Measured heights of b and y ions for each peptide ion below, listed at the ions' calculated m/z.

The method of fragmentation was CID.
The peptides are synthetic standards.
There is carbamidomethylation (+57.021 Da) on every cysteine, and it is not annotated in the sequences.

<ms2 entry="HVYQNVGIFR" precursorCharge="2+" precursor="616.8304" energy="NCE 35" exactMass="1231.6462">
<mzs>237.135 322.187 400.198 435.271 492.293 528.257 591.361 642.299 705.404 741.368 798.389 833.463 911.473 996.526 1058.542 1095.595</mzs>
<intensities>22 3 3 1 8 3 3 2 7 5 1 15 4 100 2 12</intensities>
<annotation>"b2" "y2" "b3" "y3" "y4" "b4" "y5" "b5" "y6" "b6" "b7" "y7" "b8" "y8" "b9" "y9"</annotation>
</ms2>

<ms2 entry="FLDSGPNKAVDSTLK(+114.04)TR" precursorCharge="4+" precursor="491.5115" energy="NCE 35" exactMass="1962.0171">
<mzs>175.119 259.656 261.160 276.167 316.198 366.722 376.187 410.238 430.219 463.219 465.738 467.751 500.942 515.272 518.305 520.240 529.953 552.804 568.295 572.785 605.990 616.301 617.293 631.389 666.825 723.367 732.436 750.910 819.468</mzs>
<intensities>2 3 12 11 8 2 3 12 2 13 3 4 4 3 32 4 11 1 100 13 17 4 8 13 3 2 3 3 1</intensities>
<annotation>"y1" "y3++" "b2" "y2" "y4++" "y5++" "b3" "y6++" "b8++" "b4" "b9++" "y7++" "y13+++" "b10++" "y3" "b5" "y14+++" "y9++" "y15+++" "b11++" "y16+++" "b12++" "b6" "y4" "b13++" "b14++" "y5" "y13++" "y6"</annotation>
</ms2>

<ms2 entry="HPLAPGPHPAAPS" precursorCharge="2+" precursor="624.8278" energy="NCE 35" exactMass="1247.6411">
<mzs>203.103 235.119 274.140 348.203 404.217 419.240 442.230 452.743 488.262 507.772 516.293 523.780 556.298 572.307 573.314 579.289 670.367 676.341 733.363 807.426 830.416 901.453 975.516 1014.537 1046.553 1111.589</mzs>
<intensities>10 30 4 2 3 11 26 1 13 1 5 100 45 28 6 3 3 2 25 22 34 17 5 49 12 8</intensities>
<annotation>"y2" "b2" "y3" "b3" "b8++" "b4" "y5" "b9++" "b10++" "y11++" "b5" "b11++" "y12++" "b12++" "b6" "y6" "b7" "y7" "y8" "b8" "y9" "y10" "b10" "y11" "b11" "y12"</annotation>
</ms2>

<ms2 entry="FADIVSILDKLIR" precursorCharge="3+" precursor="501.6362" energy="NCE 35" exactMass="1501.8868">
<mzs>219.113 288.203 334.140 379.250 401.287 435.792 447.224 479.308 529.382 546.292 585.384 642.898 644.409 678.417</mzs>
<intensities>7 2 3 2 5 3 3 11 21 2 8 100 1 18</intensities>
<annotation>"b2" "y2" "b3" "y6++" "y3" "y7++" "b4" "y8++" "y4" "b5" "y10++" "y11++" "y5" "y12++"</annotation>
</ms2>

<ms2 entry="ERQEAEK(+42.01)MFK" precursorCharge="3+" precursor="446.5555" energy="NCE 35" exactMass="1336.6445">
<mzs>143.579 147.113 213.114 272.130 286.151 294.181 298.167 307.648 362.689 372.170 398.207 414.210 425.222 457.222 462.728 522.743 543.252 595.327 596.277 604.808 614.289 724.370 743.332 795.407 913.437</mzs>
<intensities>4 35 3 8 8 77 79 20 47 22 20 9 45 8 6 25 10 100 72 6 13 79 4 17 1</intensities>
<annotation>"b2++" "y1" "y3++" "b4++" "b2" "y2" "y4++" "b5++" "y5++" "b6++" "y6++" "b3" "y3" "b7++" "y7++" "b8++" "b4" "y4" "b9++" "y9++" "b5" "y5" "b6" "y6" "b7"</annotation>
</ms2>

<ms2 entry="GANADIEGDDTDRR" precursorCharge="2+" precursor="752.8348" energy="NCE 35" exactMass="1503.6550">
<mzs>243.109 314.146 331.220 417.689 429.173 482.210 538.752 542.257 547.295 596.265 631.784 662.322 665.779 671.299 688.805 724.324 728.321 834.370 843.348 958.375 1059.422 1076.497 1174.449 1330.551</mzs>
<intensities>2 6 37 7 3 4 100 11 12 8 9 26 4 13 10 3 5 11 10 7 2 2 25 5</intensities>
<annotation>"b3" "b4" "y2" "y7++" "b5" "y8++" "y9++" "b6" "y4" "y10++" "y11++" "y5" "b13++" "b7" "y12++" "y13++" "b8" "y7" "b9" "b10" "b11" "y9" "b12" "b13"</annotation>
</ms2>

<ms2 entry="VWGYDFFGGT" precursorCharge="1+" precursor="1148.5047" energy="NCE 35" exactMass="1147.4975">
<mzs>381.177 506.240 528.245 621.267 643.272 768.335 806.336 863.357 915.404 972.425 1029.447 1049.436</mzs>
<intensities>4 1 6 13 5 34 6 25 78 43 100 11</intensities>
<annotation>"y4" "b4" "y5" "b5" "y6" "b6" "y7" "y8" "b7" "b8" "b9" "y9"</annotation>
</ms2>

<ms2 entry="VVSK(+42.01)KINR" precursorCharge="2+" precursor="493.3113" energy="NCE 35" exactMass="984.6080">
<mzs>175.119 199.144 286.176 289.162 350.727 394.243 402.246 443.777 456.282 530.341 584.377 697.461 700.446 787.478 811.504 886.547</mzs>
<intensities>3 8 3 13 6 100 22 22 3 26 4 7 10 65 5 1</intensities>
<annotation>"y1" "b2" "b3" "y2" "y5++" "y6++" "y3" "y7++" "b4" "y4" "b5" "b6" "y5" "y6" "b7" "y7"</annotation>
</ms2>

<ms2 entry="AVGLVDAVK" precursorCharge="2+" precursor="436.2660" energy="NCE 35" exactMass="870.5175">
<mzs>147.113 171.113 228.134 341.218 351.213 400.747 531.314 644.398 701.419 725.419</mzs>
<intensities>2 25 4 12 1 4 21 3 100 4</intensities>
<annotation>"y1" "b2" "b3" "b4" "y7++" "y8++" "y5" "y6" "y7" "b8"</annotation>
</ms2>

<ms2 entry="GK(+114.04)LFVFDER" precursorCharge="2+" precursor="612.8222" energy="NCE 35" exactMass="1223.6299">
<mzs>175.119 283.632 300.167 304.162 413.251 419.188 560.319 566.257 584.311 659.388 665.325 806.456 812.394 921.483 925.478 1050.526</mzs>
<intensities>2 6 24 52 51 18 34 64 12 50 52 14 100 41 94 4</intensities>
<annotation>"y1" "y4++" "b2" "y2" "b3" "y3" "b4" "y4" "y8++" "b5" "y5" "b6" "y6" "b7" "y7" "b8"</annotation>
</ms2>

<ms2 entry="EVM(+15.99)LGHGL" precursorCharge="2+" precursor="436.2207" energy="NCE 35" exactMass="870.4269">
<mzs>189.123 229.118 322.165 326.182 370.673 371.699 376.154 383.204 489.238 496.288 643.323 740.340</mzs>
<intensities>2 4 35 5 3 2 3 100 2 61 15 1</intensities>
<annotation>"y2" "b2" "y6++" "y3" "b7++" "y7++" "b3" "y4" "b4" "y5" "y6" "b7"</annotation>
</ms2>

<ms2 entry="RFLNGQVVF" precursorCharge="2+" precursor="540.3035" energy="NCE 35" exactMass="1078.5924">
<mzs>166.086 265.155 266.156 364.223 408.230 417.261 457.764 531.304 663.346 716.384 815.452 914.521</mzs>
<intensities>6 9 1 2 22 1 100 20 1 4 29 19</intensities>
<annotation>"y1" "y2" "b4++" "y3" "b7++" "b3" "b8++" "b4" "y6" "b6" "b7" "b8"</annotation>
</ms2>